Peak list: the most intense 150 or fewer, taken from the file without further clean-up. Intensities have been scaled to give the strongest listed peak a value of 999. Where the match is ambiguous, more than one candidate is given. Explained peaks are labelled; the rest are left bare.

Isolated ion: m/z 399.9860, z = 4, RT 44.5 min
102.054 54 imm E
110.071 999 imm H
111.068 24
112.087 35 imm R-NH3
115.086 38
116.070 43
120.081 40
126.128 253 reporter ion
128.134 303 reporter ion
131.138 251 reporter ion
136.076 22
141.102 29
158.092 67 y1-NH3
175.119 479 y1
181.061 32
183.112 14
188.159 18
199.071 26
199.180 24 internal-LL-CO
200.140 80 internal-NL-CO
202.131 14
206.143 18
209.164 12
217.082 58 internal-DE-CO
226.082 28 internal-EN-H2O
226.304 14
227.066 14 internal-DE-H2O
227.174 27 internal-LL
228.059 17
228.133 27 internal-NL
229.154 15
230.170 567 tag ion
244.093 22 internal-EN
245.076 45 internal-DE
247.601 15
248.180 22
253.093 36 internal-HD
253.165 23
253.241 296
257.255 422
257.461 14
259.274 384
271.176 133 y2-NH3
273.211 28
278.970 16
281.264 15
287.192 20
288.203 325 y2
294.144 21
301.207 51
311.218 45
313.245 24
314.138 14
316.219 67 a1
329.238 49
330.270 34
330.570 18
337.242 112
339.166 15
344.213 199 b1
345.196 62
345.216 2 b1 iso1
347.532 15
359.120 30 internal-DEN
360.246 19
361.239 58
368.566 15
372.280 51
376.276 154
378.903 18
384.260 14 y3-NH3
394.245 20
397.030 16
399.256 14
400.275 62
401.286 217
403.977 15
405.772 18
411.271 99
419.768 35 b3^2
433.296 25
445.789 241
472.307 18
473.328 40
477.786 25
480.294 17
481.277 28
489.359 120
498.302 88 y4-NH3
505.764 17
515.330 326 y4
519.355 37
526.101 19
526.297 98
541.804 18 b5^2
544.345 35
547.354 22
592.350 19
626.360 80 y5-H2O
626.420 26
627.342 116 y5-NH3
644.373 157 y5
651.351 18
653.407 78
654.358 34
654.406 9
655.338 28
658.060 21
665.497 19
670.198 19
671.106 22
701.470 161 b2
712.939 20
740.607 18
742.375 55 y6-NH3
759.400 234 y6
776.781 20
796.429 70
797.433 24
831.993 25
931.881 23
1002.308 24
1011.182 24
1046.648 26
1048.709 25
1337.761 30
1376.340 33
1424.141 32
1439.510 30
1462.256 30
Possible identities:
#1 [+229.1629]-NK[+229.1629]HDENLLR [very strong, 99%]
Mods: a TMT 6/10/11-plex tag on the N-terminus and a TMT 6/10/11-plex tag on K2
Theoretical neutral mass: 1595.9149 Da
Share of listed intensity explained: 55%
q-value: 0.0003
Observed mass: 1595.915 Da

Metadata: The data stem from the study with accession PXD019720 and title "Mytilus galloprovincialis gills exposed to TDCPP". The sample originates from Mytilus galloprovincialis. Conditions of this sample: run type: fraction series; material: gills; mixed conditions: control, solvent control (acetone) and TDCPP 10 µg/L at 7 and 28 days; extract: high pH reversed-phase peptide fraction; fraction: fraction 4. Proteolytic enzyme: trypsin. Acquisition instrument: LTQ Orbitrap Elite.